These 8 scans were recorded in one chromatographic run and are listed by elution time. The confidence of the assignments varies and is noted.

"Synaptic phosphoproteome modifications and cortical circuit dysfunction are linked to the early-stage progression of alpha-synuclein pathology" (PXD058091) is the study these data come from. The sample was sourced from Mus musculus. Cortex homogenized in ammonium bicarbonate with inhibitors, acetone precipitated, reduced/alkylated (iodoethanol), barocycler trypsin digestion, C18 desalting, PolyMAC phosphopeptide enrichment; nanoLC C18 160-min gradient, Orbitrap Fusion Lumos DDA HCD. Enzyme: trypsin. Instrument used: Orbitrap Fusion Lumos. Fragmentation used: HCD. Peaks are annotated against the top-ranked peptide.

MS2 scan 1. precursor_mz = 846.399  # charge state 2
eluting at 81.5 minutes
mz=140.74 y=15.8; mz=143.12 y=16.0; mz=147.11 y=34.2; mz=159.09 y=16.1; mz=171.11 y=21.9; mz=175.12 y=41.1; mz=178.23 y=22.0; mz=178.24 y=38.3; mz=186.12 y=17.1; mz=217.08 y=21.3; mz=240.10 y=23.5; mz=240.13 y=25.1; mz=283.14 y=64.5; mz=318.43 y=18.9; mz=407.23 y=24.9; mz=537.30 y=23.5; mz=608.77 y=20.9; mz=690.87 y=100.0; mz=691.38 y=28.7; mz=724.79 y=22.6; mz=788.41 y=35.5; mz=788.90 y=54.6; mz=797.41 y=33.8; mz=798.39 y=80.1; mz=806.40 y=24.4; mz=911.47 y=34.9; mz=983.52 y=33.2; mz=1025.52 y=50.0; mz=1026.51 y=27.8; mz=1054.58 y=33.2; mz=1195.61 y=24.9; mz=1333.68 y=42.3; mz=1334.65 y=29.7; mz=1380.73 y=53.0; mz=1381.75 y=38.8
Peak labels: 175.12 y1, 186.12 b2, 797.41 prec-H3PO4^2, 798.39 y7, 911.47 y8, 1025.52 y9, 1195.61 y11
Putative peptide: GKGSS[Phospho]GLNLGNFFASR - low; or GKGS[Phospho]SGLNLGNFFASR - low

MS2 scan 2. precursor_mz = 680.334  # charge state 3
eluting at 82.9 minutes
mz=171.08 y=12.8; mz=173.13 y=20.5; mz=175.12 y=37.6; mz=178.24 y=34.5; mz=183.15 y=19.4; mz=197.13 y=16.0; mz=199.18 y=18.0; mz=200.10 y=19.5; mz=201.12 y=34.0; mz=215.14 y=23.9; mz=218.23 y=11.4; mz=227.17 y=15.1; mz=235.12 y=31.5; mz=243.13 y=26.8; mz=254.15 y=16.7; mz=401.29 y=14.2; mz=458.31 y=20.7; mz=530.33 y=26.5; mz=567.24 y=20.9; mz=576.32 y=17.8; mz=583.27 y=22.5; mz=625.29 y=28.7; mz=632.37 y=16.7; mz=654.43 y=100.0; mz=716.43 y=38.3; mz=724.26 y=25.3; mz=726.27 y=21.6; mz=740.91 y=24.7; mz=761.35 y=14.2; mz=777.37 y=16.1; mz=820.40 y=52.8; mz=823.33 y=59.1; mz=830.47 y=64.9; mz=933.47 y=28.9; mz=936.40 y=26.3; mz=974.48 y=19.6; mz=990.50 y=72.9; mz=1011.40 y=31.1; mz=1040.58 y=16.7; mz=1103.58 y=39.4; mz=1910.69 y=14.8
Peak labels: 175.12 y1, 401.29 y3, 530.33 y4, 716.43 y6, 724.26 b6, 823.33 b7, 830.47 y7, 936.40 b8, 990.50 y8, 1103.58 y9
Putative peptide: KTS[Phospho]DPDVILC[Carbamidomethyl]NSVELIR - low; or KT[Phospho]SDPDVILC[Carbamidomethyl]NSVELIR - low
Probably mixed in: SNHEEEVADLLAQIQASHITVERK/4 at m/z 680.10, with 632.37 y5, 726.27 b6, 1011.40 b9, 1040.58 y9

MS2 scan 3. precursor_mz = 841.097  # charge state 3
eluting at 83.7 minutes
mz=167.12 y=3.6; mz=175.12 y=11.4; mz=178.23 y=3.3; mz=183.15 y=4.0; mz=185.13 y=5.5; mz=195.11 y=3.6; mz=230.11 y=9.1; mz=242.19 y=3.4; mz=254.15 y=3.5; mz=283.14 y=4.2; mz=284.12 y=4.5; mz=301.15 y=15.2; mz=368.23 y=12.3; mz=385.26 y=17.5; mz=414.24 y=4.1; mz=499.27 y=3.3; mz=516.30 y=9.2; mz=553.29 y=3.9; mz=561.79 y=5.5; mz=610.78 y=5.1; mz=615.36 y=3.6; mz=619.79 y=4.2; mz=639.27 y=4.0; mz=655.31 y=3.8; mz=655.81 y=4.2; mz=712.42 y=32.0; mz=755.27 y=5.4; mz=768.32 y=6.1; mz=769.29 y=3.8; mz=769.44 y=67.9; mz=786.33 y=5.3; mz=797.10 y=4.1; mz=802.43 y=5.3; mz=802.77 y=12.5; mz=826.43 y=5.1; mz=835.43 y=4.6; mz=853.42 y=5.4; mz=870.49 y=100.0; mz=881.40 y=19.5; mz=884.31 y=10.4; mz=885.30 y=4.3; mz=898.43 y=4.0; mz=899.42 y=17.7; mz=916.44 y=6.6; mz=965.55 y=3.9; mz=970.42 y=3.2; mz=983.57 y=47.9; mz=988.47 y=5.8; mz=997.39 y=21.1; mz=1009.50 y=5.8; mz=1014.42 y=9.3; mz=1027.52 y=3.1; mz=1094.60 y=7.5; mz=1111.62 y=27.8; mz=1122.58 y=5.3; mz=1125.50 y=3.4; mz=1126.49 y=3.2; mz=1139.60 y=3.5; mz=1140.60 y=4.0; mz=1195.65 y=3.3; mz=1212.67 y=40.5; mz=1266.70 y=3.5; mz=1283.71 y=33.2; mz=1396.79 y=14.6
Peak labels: 175.12 y1, 185.13 internal LA, 230.11 internal TQ, 242.19 internal LK, 254.15 internal GPV, 283.14 b3-H2O, 284.12 b3-NH3, 301.15 b3, 368.23 y3-NH3, 385.26 y3, 414.24 internal LATQ, 499.27 y4-NH3, 516.30 y4, 610.78 b11-H2O^2, 615.36 y5, 619.79 b11^2, 655.31 b12^2, 655.81 b12^2+i, 712.42 y6, 755.27 b7, 769.44 y7, 786.33 b8-H3PO4, 835.43 prec-NH3^3, 870.49 y8, 884.31 b8, 899.42 b9-H3PO4, 965.55 y9-H2O, 983.57 y9, 997.39 b9, 1027.52 b10-H3PO4, 1094.60 y10-NH3, 1111.62 y10, 1140.60 b11-H3PO4, 1195.65 y11-NH3, 1212.67 y11, 1266.70 y12-NH3, 1283.71 y12, 1396.79 y13
Putative peptide: KGDS[Phospho]SAEELKLATQLTGPVMPIR - low; or KGDSS[Phospho]AEELKLATQLTGPVMPIR - low

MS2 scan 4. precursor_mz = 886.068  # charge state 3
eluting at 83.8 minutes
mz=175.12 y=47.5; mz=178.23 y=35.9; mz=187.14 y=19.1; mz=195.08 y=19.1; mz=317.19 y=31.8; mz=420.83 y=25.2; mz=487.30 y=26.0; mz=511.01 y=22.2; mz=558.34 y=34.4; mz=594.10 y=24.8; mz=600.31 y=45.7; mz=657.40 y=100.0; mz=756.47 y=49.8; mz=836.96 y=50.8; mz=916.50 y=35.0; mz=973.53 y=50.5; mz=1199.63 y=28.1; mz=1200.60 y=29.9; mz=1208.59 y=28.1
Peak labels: 175.12 y1, 317.19 y3, 487.30 y5, 558.34 y6, 600.31 y12^2, 657.40 y7, 756.47 y8, 916.50 y9, 973.53 y10, 1199.63 y12
Putative peptide: GAAS[Phospho]STDSLDTLSNGPEGC[Carbamidomethyl]VVAAVAAR - very low; or GAASS[Phospho]TDSLDTLSNGPEGC[Carbamidomethyl]VVAAVAAR - very low; or GAASSTDSLDTLS[Phospho]NGPEGC[Carbamidomethyl]VVAAVAAR - very low; or GAASSTDS[Phospho]LDTLSNGPEGC[Carbamidomethyl]VVAAVAAR - very low

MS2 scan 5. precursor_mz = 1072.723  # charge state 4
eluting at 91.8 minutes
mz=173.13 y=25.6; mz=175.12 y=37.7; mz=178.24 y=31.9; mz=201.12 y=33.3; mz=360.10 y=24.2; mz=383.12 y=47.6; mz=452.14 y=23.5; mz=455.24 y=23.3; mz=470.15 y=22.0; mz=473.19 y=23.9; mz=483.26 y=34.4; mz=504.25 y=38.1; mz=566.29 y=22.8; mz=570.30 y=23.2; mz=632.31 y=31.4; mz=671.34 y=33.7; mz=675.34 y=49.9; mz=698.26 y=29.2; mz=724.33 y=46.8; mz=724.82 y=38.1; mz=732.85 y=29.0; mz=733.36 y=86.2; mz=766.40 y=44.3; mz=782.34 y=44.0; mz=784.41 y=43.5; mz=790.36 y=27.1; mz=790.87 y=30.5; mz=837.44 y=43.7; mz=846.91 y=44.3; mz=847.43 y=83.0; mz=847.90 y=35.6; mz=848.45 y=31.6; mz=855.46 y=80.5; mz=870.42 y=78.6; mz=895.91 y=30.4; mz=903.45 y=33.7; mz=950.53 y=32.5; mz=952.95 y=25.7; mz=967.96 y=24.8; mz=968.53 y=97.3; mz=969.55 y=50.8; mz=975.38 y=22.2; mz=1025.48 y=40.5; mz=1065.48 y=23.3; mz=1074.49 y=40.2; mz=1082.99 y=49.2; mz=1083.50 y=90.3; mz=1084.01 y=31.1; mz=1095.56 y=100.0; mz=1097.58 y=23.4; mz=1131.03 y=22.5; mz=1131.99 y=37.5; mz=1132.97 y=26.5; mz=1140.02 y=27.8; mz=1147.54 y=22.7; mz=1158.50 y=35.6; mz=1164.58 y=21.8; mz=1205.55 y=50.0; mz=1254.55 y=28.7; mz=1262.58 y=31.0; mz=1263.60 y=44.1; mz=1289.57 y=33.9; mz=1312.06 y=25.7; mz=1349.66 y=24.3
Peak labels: 173.13 internal LS-CO, 175.12 y1, 201.12 internal LS, 360.10 internal DDE, 473.19 internal IDDE, 483.26 internal PGLSQ, 504.25 y4, 566.29 b6-H2O, 632.31 y5, 671.34 b7, 675.34 y12-H3PO4^2, 724.33 y12^2, 732.85 y13-H3PO4^2, 733.36 y6, 766.40 b8-H2O, 784.41 b8, 790.36 y14-H3PO4^2, 790.87 y14-H3PO4^2+i, 837.44 b9-H2O, 846.91 y15-H3PO4^2, 855.46 b9, 870.42 y7, 895.91 y15^2, 903.45 y16-H3PO4^2, 950.53 b10-H2O, 967.96 y17-H3PO4^2, 968.53 b10, 1025.48 y18-H3PO4^2, 1065.48 y18-H2O^2, 1074.49 y18^2, 1082.99 y19-H3PO4^2, 1083.50 y19-H3PO4^2+i, 1095.56 y9, 1131.99 y19^2, 1164.58 y10-H3PO4, 1262.58 y10, 1349.66 y12-H3PO4
Putative peptide: TPGLSQSLALSSDES[Phospho]LDMIDDEILDDGQS[Phospho]PKHTQSQNR - low; or TPGLSQSLALSS[Phospho]DESLDMIDDEILDDGQS[Phospho]PKHTQSQNR - very low; or TPGLSQSLALS[Phospho]SDESLDMIDDEILDDGQS[Phospho]PKHTQSQNR - very low

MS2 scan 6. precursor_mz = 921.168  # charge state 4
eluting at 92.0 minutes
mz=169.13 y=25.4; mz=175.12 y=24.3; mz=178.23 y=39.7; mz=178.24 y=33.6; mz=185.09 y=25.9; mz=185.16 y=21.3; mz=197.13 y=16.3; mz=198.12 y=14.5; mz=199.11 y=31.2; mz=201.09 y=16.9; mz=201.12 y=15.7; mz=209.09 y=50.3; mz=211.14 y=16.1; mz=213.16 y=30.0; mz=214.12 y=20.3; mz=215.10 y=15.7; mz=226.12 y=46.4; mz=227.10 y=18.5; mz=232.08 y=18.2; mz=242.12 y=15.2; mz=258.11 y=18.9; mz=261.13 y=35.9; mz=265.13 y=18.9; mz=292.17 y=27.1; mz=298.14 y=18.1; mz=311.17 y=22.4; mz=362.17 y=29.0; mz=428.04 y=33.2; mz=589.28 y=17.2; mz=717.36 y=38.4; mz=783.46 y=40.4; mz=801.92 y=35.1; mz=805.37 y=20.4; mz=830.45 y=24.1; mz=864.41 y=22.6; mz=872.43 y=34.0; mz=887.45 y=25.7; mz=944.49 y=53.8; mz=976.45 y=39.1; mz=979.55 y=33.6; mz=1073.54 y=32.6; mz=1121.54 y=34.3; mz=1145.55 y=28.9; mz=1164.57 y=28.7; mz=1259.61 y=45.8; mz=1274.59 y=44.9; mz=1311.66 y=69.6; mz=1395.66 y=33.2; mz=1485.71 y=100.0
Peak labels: 175.12 y1, 226.12 b2-NH3, 717.36 y6, 830.45 y7, 864.41 y14-NH3^2, 944.49 y8, 1073.54 y9, 1259.61 y10, 1485.71 y12
Putative peptide: NKGPS[Phospho]PVSSEGIKDFFS[Phospho]MKPEWENLNQSNVR - very low; or NKGPS[Phospho]PVS[Phospho]SEGIKDFFSMKPEWENLNQSNVR - very low; or NKGPS[Phospho]PVSS[Phospho]EGIKDFFSMKPEWENLNQSNVR - very low

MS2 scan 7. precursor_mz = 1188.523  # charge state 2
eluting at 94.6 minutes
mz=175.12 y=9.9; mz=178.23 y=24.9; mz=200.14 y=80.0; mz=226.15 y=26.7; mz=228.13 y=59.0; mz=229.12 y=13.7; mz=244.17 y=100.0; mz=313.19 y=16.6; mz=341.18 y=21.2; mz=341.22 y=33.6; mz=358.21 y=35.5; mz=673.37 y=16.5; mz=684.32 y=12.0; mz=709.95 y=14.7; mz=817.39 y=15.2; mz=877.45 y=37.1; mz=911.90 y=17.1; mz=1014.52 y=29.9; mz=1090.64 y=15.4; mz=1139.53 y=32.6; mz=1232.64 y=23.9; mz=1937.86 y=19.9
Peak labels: 200.14 a2, 226.15 y2-H2O, 228.13 b2, 244.17 y2, 341.18 y3-NH3, 341.22 b3, 358.21 y3, 673.37 y6-H3PO4, 877.45 y8-H3PO4, 911.90 y16-H3PO4^2, 1014.52 y9-H3PO4, 1139.53 prec-H3PO4^2, 1232.64 y11-H3PO4, 1937.86 y17-H3PO4
Putative peptide: NLIDSMDQEAFHGFS[Phospho]FVNPK - fairly high
Modified residues: phosphorylation on S15; Molecular formula: C103H151N26O35PS; Calculated mass: 2375.0293 Da

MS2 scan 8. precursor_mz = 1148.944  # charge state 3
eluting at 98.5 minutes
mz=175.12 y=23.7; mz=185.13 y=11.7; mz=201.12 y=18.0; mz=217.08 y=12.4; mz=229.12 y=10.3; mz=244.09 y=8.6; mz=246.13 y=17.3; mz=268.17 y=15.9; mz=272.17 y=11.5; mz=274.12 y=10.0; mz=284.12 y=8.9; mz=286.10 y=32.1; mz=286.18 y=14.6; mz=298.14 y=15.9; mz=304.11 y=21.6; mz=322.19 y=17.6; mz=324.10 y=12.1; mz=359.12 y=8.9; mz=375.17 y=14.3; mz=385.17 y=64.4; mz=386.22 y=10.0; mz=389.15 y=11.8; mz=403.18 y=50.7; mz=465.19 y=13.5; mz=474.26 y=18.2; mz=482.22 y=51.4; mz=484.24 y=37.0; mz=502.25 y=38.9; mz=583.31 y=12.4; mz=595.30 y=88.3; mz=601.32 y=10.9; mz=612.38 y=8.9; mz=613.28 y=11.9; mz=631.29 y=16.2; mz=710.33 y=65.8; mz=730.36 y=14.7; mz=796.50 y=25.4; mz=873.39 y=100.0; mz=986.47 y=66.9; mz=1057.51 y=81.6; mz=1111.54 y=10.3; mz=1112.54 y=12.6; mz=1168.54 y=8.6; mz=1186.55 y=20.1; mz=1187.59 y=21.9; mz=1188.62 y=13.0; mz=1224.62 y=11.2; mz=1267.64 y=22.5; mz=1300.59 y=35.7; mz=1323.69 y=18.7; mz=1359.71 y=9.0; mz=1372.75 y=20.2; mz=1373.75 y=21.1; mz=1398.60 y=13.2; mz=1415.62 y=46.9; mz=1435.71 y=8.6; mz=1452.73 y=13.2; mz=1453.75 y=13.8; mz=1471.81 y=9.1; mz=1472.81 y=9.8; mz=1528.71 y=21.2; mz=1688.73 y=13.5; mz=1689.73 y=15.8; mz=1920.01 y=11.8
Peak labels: 175.12 y1, 185.13 b2, 268.17 b3-H2O, 272.17 y2, 286.18 b3, 386.22 y3, 612.38 y5, 796.50 y7, 1267.64 b25^2, 1323.69 y24^2, 1372.75 y12, 1373.75 y12+i
Putative peptide: LATLGGSQALGLDSEIGNFEVGKEFDALLINPR - fairly high
Modified residues: none; Molecular formula: C153H246N40O50; Calculated mass: 3443.7936 Da; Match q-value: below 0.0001